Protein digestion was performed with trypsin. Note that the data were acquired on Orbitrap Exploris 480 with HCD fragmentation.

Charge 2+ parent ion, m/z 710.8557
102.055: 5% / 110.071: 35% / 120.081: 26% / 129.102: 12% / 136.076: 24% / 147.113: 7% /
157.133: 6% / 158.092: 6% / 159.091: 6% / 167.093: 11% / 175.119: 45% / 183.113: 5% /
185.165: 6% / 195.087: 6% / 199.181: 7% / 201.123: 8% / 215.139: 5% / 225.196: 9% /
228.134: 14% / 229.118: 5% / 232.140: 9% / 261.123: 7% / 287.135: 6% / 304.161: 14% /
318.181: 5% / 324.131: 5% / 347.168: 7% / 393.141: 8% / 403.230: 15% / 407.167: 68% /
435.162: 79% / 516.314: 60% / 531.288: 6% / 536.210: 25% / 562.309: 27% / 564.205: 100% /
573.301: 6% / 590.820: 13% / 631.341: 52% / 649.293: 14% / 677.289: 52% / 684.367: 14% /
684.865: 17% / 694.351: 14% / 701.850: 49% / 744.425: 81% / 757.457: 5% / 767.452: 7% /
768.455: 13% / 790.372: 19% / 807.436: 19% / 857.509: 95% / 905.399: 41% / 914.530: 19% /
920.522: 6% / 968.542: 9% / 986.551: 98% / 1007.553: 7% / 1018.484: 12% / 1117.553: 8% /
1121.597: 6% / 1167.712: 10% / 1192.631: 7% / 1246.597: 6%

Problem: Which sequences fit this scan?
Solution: [-17.0265]-QEGHELLDLVER
Conf.: high, 99%
Alternatives: none in contention

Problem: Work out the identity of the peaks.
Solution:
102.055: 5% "imm(E)" / 110.071: 35% "imm(H)" / 120.081: 26% "?" / 129.102: 12% "?" / 136.076: 24% "?" / 147.113: 7% "?" /
157.133: 6% "?" / 158.092: 6% "y1-NH3" / 159.091: 6% "?" / 167.093: 11% "internal-GH-CO" / 175.119: 45% "y1" / 183.113: 5% "?" /
185.165: 6% "?" / 195.087: 6% "internal-GH" / 199.181: 7% "?" / 201.123: 8% "internal-LD-CO" / 215.139: 5% "?" / 225.196: 9% "?" /
228.134: 14% "?" / 229.118: 5% "internal-LD" / 232.140: 9% "?" / 261.123: 7% "?" / 287.135: 6% "y2-NH3" / 304.161: 14% "y2" /
318.181: 5% "?" / 324.131: 5% "internal-EGH" / 347.168: 7% "?" / 393.141: 8% "?" / 403.230: 15% "y3" / 407.167: 68% "a4" /
435.162: 79% "b4" / 516.314: 60% "y4" / 531.288: 6% "?" / 536.210: 25% "a5" / 562.309: 27% "y9++" / 564.205: 100% "b5" /
573.301: 6% "?" / 590.820: 13% "y10++" / 631.341: 52% "y5" / 649.293: 14% "a6" / 677.289: 52% "b6" / 684.367: 14% "?" /
684.865: 17% "?" / 694.351: 14% "?" / 701.850: 49% "parent-H2O++" / 744.425: 81% "y6" / 757.457: 5% "?" / 767.452: 7% "?" /
768.455: 13% "?" / 790.372: 19% "b7" / 807.436: 19% "?" / 857.509: 95% "y7" / 905.399: 41% "b8" / 914.530: 19% "?" /
920.522: 6% "?" / 968.542: 9% "y8-H2O" / 986.551: 98% "y8" / 1007.553: 7% "?" / 1018.484: 12% "b9" / 1117.553: 8% "b10" /
1121.597: 6% "?" / 1167.712: 10% "?" / 1192.631: 7% "?" / 1246.597: 6% "b11"

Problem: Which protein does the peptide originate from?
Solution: Phosphoenolpyruvate carboxylase (ppc, D6B2N8, Streptomyces albidoflavus), residues 51 to 62.

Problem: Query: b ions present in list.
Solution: b4, b5, b6, b7, b8, b9, b10 and b11.

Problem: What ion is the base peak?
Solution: Identity of m/z 564.205: b5 - the first 5 residues (QEGHE), charge 1+.